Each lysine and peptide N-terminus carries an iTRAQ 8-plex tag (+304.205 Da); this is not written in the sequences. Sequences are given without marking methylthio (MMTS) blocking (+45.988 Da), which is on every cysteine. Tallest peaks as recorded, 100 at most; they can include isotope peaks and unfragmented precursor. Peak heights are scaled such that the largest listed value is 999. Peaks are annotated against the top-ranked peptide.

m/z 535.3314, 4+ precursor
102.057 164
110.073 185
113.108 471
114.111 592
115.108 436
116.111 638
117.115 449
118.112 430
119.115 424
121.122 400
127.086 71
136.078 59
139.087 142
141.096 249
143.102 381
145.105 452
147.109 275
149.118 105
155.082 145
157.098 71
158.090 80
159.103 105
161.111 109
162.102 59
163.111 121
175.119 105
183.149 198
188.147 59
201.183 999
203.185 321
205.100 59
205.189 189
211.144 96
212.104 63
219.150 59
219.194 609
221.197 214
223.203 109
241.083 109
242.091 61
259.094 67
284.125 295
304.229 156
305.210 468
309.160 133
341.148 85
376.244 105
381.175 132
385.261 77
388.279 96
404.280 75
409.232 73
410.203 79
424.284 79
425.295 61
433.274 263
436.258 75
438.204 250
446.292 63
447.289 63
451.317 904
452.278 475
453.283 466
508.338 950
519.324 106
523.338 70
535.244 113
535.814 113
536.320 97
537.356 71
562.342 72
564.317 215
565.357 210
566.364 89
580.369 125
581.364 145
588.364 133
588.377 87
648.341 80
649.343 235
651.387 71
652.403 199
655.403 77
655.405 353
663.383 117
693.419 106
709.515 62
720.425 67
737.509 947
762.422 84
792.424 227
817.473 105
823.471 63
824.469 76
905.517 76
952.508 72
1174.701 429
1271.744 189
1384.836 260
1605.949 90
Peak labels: 451.317: y1, 508.338: y2, 655.405: y3, 737.509: b1, 446.292: b3++, 523.338: b5++, 1174.701: b6, 1271.744: b7, 1384.836: b8, 709.515: a1, 212.104: int GPG, 284.125: int PGE, 381.175: int PGEP, 305.210: intact tag, 113.108: tag reporter, 114.111: tag reporter, 115.108: tag reporter, 116.111: tag reporter, 117.115: tag reporter, 118.112: tag reporter, 119.115: tag reporter, 121.122: tag reporter
Candidate sequences:
  KPGPGEPLVFGK, probability 0.99
Modified residues: only the fixed ones
Molecular formula: C79[13C]21H164N23[15N]3O24
Mass error: -2.9 ppm
Backbone bonds with an ion: 9 of 11
Protein match: Branched-chain-amino-acid aminotransferase, mitochondrial (BCAT2, O15382)
Position in protein: 48-59
Precursor neutral mass: 2137.296 Da

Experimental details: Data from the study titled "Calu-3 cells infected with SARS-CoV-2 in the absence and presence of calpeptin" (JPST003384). The sample originates from Homo sapiens. Sample details: strain: Calu-3; material: cells. The enzyme used for digestion was trypsin. MS used: TripleTOF 5600.